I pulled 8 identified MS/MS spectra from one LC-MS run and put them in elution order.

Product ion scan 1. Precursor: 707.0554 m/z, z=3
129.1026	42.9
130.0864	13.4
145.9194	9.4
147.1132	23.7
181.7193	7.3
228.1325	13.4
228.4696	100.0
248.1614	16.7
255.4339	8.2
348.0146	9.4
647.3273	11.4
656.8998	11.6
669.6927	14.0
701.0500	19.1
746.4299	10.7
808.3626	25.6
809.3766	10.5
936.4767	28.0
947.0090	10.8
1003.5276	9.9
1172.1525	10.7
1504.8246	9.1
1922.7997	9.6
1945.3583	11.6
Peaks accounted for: 147.1132: y(1) +K | 248.1614: y(2) +T | 808.3626: y(8) | 936.4767: y(9) +K | 1003.5276: y(18)++ | 228.1325: b(2) +IN | 746.4299: b(6) | 129.1026: y(1)-H2O | 130.0864: y(1)-NH3 | 701.0500: prec-H2O+++
Sequence: INSFRKPLQVKDESSAATK
Conf.: probable

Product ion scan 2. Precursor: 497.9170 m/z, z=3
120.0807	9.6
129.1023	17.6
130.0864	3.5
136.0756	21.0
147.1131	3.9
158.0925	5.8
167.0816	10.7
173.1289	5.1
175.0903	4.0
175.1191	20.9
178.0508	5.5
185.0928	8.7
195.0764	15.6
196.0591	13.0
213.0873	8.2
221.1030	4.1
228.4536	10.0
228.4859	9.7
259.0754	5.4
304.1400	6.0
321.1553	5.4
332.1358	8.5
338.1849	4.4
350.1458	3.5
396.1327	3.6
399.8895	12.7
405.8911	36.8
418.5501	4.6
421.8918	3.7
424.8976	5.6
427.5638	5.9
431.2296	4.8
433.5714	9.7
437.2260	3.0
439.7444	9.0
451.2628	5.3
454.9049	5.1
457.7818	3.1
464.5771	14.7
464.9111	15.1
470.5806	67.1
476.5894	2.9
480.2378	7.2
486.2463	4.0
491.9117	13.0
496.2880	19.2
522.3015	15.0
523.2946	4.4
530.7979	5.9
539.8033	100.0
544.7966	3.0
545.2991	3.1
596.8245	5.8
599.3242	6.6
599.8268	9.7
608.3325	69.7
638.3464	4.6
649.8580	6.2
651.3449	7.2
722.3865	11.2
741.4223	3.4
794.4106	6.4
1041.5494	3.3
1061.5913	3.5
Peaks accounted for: 175.1191: y(1) +R | 338.1849: y(2) +Y | 451.2628: y(3) +L | 522.3015: y(4) +A | 651.3449: y(5) +E | 722.3865: y(6) +A | 439.7444: y(7)++ +R | 496.2880: y(8)++ +L | 539.8033: y(9)++ +S | 608.3325: y(10)++ +H | 405.8911: y(10)+++ | 454.9049: y(11)+++ +M[+15.9949] | 158.0925: y(1)-NH3 | 321.1553: y(2)-NH3 | 431.2296: y(7)-NH3++ | 530.7979: y(9)-H2O++ | 599.3242: y(10)-H2O++ | 599.8268: y(10)-NH3++ | 213.0873: b(2)-CH4SO | 259.0754: b(2)-H2O | 350.1458: b(3)-CH4SO | 396.1327: b(3)-H2O | 491.9117: prec-H2O+++ | 136.0756: imm Y
Sequence: EM[+15.9949]HSLRAEALYR
Conf.: secure

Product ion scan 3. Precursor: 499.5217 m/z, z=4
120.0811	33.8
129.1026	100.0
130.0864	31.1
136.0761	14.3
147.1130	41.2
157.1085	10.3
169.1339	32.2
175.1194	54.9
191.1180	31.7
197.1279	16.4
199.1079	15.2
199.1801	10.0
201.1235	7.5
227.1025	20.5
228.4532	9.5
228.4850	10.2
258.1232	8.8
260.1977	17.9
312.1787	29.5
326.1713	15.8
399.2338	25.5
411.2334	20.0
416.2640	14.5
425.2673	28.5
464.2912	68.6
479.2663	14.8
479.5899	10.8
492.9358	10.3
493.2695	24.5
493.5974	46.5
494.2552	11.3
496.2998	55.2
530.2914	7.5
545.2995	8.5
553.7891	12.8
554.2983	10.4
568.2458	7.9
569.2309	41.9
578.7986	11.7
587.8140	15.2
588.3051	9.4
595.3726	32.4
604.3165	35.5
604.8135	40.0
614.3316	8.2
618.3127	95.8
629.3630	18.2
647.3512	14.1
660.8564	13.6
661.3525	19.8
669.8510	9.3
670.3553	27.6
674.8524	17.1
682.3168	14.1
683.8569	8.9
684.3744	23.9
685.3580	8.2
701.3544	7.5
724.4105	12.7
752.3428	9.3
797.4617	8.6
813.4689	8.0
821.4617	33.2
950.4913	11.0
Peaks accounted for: 175.1194: y(1) +R | 312.1787: y(2) +H | 425.2673: y(3) +I | 496.2998: y(4) +A | 595.3726: y(5) +V | 724.4105: y(6) +E | 821.4617: y(7) +P | 411.2334: y(7)++ | 950.4913: y(8) +E | 587.8140: b(11)++ | 157.1085: y(1)-H2O | 479.2663: y(4)-NH3 | 578.7986: b(11)-H2O++ | 191.1180: a(2) | 326.1713: int. PVE | 647.3512: int. PEVAIH | 120.0811: imm F
Sequence: AFKDTGKTPVEPEVAIHR
Conf.: probable

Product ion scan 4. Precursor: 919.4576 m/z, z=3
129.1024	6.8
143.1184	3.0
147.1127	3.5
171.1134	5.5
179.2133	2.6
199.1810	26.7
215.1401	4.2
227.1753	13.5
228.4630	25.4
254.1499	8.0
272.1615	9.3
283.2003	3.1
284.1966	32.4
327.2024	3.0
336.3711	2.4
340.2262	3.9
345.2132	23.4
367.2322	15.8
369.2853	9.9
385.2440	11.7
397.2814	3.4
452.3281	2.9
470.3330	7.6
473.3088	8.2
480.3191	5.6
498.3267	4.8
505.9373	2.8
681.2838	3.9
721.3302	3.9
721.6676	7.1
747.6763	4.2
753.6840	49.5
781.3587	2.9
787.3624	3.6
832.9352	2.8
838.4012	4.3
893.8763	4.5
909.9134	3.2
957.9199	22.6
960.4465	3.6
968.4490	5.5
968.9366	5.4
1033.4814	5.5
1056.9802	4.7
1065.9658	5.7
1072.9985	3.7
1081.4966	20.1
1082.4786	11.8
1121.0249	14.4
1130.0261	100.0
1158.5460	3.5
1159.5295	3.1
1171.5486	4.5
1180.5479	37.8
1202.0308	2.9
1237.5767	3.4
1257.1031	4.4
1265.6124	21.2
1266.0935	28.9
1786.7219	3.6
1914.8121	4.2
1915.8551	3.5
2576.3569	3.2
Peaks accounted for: 147.1127: y(1) +K | 345.2132: y(3) +PT | 473.3088: y(4) +K | 968.4490: y(19)++ | 1081.4966: y(21)++ +PE | 1130.0261: y(22)++ +P | 1180.5479: y(23)++ +T | 227.1753: b(2) +LL | 284.1966: b(3) +G | 397.2814: b(4) +L | 498.3267: b(5) +T | 129.1024: y(1)-H2O | 327.2024: y(3)-H2O | 1121.0249: y(22)-H2O++ | 1171.5486: y(23)-H2O++ | 480.3191: b(5)-H2O | 199.1810: a(2) | 369.2853: a(4) | 470.3330: a(5) | 143.1184: int. LG-CO | 171.1134: int. LG | 215.1401: int. LT | 254.1499: int. GLT-H2O | 272.1615: int. GLT | 385.2440: int. LGLT
Sequence: LLGLTPPEGGAGDRSEEEASSTEKPTK
Conf.: probable

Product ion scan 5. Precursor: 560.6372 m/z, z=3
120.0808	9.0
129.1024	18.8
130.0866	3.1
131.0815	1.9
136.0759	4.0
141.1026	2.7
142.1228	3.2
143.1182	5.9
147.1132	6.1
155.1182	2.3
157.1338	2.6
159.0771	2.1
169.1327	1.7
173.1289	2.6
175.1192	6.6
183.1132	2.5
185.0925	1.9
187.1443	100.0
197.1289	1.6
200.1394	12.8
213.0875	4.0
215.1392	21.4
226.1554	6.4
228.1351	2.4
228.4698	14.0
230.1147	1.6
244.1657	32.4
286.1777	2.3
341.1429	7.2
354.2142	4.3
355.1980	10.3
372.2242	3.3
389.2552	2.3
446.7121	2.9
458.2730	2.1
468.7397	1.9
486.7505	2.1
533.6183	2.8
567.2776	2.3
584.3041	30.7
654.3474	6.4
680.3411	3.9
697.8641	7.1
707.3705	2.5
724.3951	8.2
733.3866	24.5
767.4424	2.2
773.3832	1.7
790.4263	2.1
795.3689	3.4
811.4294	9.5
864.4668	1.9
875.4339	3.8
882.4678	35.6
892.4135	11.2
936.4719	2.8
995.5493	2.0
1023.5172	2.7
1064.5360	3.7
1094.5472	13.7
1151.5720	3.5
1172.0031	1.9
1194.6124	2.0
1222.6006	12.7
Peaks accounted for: 147.1132: y(1) +K | 244.1657: y(2) +P | 372.2242: y(3) +Q | 584.3041: y(5) +PD | 654.3474: y(11)++ | 697.8641: y(12)++ +S | 733.3866: y(13)++ +A | 215.1392: b(2) +TL | 286.1777: b(3) +A | 129.1024: y(1)-H2O | 130.0866: y(1)-NH3 | 226.1554: y(2)-H2O | 354.2142: y(3)-H2O | 567.2776: y(5)-NH3 | 197.1289: b(2)-H2O | 355.1980: b(4)-H2O | 187.1443: a(2) | 131.0815: int. AS-CO | 159.0771: int. AS | 185.0925: int. SP | 213.0875: int. DP | 341.1429: int. PDQ | 724.3951: int. PLREID
Sequence: TLASPLREIDPDQPK
Conf.: secure

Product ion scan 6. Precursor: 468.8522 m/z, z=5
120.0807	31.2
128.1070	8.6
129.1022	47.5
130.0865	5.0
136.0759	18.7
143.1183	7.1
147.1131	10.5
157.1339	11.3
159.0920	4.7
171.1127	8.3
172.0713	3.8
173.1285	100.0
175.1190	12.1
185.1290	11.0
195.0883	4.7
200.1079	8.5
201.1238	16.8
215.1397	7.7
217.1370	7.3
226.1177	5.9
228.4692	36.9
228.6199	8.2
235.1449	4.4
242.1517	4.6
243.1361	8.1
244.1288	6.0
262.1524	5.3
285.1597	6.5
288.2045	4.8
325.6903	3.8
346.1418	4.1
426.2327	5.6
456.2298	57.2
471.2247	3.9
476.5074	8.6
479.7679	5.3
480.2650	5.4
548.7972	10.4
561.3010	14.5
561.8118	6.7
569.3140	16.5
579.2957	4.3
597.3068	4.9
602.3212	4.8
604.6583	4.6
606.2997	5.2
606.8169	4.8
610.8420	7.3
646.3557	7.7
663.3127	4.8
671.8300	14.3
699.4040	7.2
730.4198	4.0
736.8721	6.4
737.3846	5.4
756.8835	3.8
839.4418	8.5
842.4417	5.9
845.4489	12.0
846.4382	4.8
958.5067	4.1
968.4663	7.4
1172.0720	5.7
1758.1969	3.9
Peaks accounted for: 175.1190: y(1) +R | 262.1524: y(2) +S | 200.1079: y(3)++ +H | 456.2298: y(4) +G | 228.6199: y(4)++ | 569.3140: y(5) +L | 285.1597: y(5)++ | 839.4418: y(8) +GNV | 548.7972: y(10)++ +KE | 606.2997: y(11)++ +D | 671.8300: y(12)++ +M | 756.8835: y(14)++ +AV | 201.1238: b(2) +SL | 325.6903: y(6)-H2O++ | 597.3068: y(11)-H2O++ | 663.3127: y(12)-NH3++ | 173.1285: a(2) | 143.1183: int. GI-CO | 157.1339: int. IA-CO | 171.1127: int. GI | 172.0713: int. GN | 185.1290: int. IA | 195.0883: int. GH | 215.1397: int. LE-CO | 242.1517: int. GIA | 243.1361: int. LE | 244.1288: int. DK | 346.1418: int. VMD
Sequence: SLESIKGIAVMDKEGNVLGHSR
Conf.: secure

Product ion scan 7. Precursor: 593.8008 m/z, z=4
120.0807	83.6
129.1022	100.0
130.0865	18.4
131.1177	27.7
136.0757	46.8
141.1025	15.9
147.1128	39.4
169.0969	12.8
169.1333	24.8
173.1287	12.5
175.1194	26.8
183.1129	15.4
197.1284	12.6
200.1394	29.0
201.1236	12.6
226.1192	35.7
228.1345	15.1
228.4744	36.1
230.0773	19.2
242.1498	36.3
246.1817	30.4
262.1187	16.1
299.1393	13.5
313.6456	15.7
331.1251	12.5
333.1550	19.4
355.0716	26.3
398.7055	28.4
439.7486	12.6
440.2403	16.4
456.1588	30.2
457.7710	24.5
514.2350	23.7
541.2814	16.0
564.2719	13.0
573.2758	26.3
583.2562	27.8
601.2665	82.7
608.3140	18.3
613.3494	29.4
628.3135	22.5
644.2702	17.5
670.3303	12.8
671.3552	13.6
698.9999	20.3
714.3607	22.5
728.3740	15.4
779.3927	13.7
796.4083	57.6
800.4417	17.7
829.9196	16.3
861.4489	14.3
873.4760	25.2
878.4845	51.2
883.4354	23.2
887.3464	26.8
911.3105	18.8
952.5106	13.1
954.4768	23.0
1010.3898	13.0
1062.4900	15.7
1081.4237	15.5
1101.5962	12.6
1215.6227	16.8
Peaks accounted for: 147.1128: y(1) +K | 873.4760: y(7) | 1101.5962: y(9) +DL | 1215.6227: y(10) +N | 608.3140: y(10)++ | 779.3927: y(13)++ +DNL | 829.9196: y(14)++ +T | 514.2350: b(4) | 601.2665: b(5) +S | 714.3607: b(6) +L | 129.1022: y(1)-H2O | 130.0865: y(1)-NH3 | 583.2562: b(5)-H2O | 573.2758: a(5)
Sequence: NRENSLTDNLNDLNNELQKK
Conf.: probable

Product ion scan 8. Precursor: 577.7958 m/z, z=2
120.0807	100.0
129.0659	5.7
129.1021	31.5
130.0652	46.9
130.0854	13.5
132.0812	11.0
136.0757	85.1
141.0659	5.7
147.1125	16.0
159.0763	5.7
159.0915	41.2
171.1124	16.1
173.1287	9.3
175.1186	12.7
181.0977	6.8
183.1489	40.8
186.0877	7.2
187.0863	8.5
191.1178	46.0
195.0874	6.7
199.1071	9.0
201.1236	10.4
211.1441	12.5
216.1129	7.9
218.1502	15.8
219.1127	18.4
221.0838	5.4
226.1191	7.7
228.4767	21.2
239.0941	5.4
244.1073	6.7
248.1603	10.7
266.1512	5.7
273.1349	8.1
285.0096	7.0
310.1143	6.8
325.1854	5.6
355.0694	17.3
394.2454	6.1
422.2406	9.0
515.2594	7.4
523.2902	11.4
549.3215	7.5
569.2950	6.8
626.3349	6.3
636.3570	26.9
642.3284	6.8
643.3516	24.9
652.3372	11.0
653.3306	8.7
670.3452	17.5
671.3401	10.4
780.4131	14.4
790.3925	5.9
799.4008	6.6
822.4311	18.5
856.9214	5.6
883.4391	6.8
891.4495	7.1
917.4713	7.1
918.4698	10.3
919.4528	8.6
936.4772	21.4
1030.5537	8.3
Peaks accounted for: 147.1125: y(1) +K | 248.1603: y(2) +T | 549.3215: y(5) +STL | 636.3570: y(6) +S | 822.4311: y(7) +W | 936.4772: y(8) +N | 219.1127: b(2) +AF | 129.1021: y(1)-H2O | 130.0854: y(1)-NH3 | 918.4698: y(8)-H2O | 919.4528: y(8)-NH3 | 191.1178: a(2) | 120.0807: imm F | 159.0915: imm W
Sequence: AFNWSSTLTK
Conf.: secure

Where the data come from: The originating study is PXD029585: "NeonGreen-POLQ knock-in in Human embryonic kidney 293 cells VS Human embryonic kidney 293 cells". Sample species: Homo sapiens. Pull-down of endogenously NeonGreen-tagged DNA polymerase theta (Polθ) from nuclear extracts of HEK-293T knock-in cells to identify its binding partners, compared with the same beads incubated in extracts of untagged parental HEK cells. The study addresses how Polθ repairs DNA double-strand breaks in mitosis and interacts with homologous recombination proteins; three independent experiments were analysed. The sample: strain: HEK-293T; material: nuclear extract; extract: mNeonGreen-Trap immunoprecipitation. Enzyme: trypsin. Peptides were fragmented with HCD and the spectra were recorded on Orbitrap Exploris 480.